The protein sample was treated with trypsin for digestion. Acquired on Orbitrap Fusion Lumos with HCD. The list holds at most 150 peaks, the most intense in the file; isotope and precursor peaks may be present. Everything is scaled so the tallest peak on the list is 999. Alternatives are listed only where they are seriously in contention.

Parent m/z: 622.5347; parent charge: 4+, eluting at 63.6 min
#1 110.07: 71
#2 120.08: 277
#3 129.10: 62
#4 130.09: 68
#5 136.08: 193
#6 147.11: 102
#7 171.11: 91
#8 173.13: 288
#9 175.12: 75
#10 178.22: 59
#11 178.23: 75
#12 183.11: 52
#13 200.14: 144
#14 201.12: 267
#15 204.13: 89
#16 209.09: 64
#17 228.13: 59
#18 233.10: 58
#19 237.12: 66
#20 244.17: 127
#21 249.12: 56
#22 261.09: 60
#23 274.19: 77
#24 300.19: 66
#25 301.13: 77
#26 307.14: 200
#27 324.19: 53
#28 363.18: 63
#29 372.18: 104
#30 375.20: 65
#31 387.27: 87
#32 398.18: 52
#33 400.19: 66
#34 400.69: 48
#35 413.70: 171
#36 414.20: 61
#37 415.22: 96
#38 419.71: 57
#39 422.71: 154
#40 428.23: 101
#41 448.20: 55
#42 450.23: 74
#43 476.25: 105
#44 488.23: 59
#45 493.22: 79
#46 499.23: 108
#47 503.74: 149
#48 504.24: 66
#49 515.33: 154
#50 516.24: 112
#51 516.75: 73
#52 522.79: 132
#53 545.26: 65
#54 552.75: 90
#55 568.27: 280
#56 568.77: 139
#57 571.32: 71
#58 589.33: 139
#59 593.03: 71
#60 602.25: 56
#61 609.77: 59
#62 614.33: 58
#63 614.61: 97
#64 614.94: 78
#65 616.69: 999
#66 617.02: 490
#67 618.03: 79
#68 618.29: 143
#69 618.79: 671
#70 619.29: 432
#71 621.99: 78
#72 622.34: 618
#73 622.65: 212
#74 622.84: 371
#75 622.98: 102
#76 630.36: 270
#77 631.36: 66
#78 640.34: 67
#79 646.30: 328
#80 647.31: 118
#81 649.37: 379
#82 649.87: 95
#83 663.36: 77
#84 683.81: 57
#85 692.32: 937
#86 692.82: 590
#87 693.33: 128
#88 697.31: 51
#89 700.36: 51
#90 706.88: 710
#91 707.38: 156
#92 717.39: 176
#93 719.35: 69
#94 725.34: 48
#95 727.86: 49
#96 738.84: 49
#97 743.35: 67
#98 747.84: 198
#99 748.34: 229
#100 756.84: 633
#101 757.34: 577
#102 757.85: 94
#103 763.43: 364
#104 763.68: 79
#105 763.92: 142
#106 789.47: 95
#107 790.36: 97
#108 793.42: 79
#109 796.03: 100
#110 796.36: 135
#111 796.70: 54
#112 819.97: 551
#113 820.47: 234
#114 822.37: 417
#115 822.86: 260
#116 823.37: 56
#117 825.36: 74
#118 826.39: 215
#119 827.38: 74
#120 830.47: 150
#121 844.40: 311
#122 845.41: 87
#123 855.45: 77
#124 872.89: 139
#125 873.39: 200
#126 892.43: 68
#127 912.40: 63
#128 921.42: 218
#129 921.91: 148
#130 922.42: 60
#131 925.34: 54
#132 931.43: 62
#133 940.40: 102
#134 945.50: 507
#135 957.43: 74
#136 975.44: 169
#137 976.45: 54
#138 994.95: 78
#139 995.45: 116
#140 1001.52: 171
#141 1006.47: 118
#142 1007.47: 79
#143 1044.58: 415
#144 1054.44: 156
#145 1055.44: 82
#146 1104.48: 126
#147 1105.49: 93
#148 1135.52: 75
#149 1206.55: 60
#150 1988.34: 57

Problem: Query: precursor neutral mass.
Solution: (m/z − 1.00728) × 4 = 2486.110 Da.

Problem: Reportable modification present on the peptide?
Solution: The answer is yes: carbamidomethylation on C19.

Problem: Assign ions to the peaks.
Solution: y11++ at 692.32; y10++ at 618.79; y12++ at 756.84; y11++ isotope at 692.82; y12++ isotope at 757.34; y10++ isotope at 619.29; y13++ at 822.37; b5 at 646.30; b7 at 844.40; internal TV-CO at 173.13; y9++ at 568.27; imm F at 120.08; internal TV at 201.12; y13++ isotope at 822.86; y12-NH3++ at 748.34; y15++ at 921.42; b7-H2O at 826.39; y2 at 307.14; y14++ isotope at 873.39; y12-H2O++ at 747.84; imm Y at 136.08; b7-H2O++ at 413.70; b8 at 975.44; b7++ at 422.71; y8++ at 503.74; y14++ at 872.89; y9++ isotope at 568.77; y19+++ isotope at 796.36; y11++ 2nd isotope at 693.33; b9 at 1104.48; b5 isotope at 647.31; y8 at 1006.47; y16++ isotope at 995.45; b4 at 499.23; b6++ at 372.18; y1 at 147.11; y19+++ at 796.03; y15+++ at 614.61; y12++ 2nd isotope at 757.85; a2 at 171.11; b9++ at 552.75; b7 isotope at 845.41; y18+++ at 763.68; prec-H2O++++ at 618.03; y8 isotope at 1007.47; y15+++ isotope at 614.94; y16++ at 994.95; internal YH at 301.13; y5 at 663.36; y9 at 1135.52; b8-H2O at 957.43; imm H at 110.07; y1-NH3 at 130.09; y7 at 892.43; b6 at 743.35; y8++ isotope at 504.24; internal PYHF at 545.26; b6-H2O++ at 363.18; y1-H2O at 129.10; b7-H2O++ isotope at 414.20; internal ME at 261.09; b8++ at 488.23; internal TM at 233.10; y11-NH3++ at 683.81; internal FT at 249.12; internal YHF at 448.20; y19+++ 2nd isotope at 796.70; internal TV-H2O at 183.11; internal PYH at 398.18; b6-H2O at 725.34

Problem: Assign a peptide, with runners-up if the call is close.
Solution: TPYHFPTMEFTENNDRTVC[Carbamidomethyl]K
Posterior probability: 99%

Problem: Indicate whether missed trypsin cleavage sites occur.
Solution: The enzyme failed to cut after R16, giving a count of 1.

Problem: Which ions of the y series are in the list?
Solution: y1, y2, y5, y7, y8, y9, y10, y11, y12, y13, y14, y15, y16, y18 and y19.

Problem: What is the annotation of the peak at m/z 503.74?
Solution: m/z 503.74 is y8++: the last 8 residues (NNDRTVCK), charge 2+.

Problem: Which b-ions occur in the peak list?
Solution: b4, b5, b6, b7, b8 and b9.